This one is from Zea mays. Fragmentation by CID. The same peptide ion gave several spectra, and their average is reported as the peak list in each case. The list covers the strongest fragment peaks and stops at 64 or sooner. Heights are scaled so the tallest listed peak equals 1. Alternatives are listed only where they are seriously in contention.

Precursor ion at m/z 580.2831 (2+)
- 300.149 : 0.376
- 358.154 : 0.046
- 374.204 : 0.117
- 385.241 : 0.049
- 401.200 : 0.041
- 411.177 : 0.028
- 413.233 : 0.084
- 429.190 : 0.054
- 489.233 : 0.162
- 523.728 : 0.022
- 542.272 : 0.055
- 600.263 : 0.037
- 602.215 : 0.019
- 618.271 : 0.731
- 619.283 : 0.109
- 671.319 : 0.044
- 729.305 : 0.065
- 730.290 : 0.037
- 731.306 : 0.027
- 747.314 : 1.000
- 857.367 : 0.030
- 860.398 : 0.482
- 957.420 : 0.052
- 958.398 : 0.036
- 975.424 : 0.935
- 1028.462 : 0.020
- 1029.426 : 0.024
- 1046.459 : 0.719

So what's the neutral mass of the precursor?
The value is 1158.552 Da, the product of (m/z − 1.00728) and 2.

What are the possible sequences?
IADLEEDAQR
P(correct): 99%
Close rivals: none

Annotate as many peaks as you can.
300.149: b3 | 358.154: int. DLE | 374.204: y3 | 385.241: a4 | 413.233: b4 | 429.190: int. ADLE | 489.233: y4 | 523.728: y9^2 | 542.272: b5 | 600.263: y5-18 | 618.271: y5 | 619.283: y5+i | 671.319: b6 | 729.305: y6-18 | 730.290: y6-17 | 747.314: y6 | 857.367: b8 | 860.398: y7 | 957.420: y8-18 | 958.398: y8-17 | 975.424: y8 | 1028.462: y9-18 | 1029.426: y9-17 | 1046.459: y9

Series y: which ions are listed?
y3, y4, y5, y6, y7, y8 and y9.

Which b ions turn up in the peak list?
b3, b4, b5, b6 and b8.

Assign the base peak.
The peak at m/z 747.314 is assigned to y6, which represents the last 6 residues (EEDAQR), charge 1+.

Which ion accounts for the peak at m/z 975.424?
The signal at m/z 975.424 corresponds to y8, namely the last 8 residues (DLEEDAQR), charge 1+.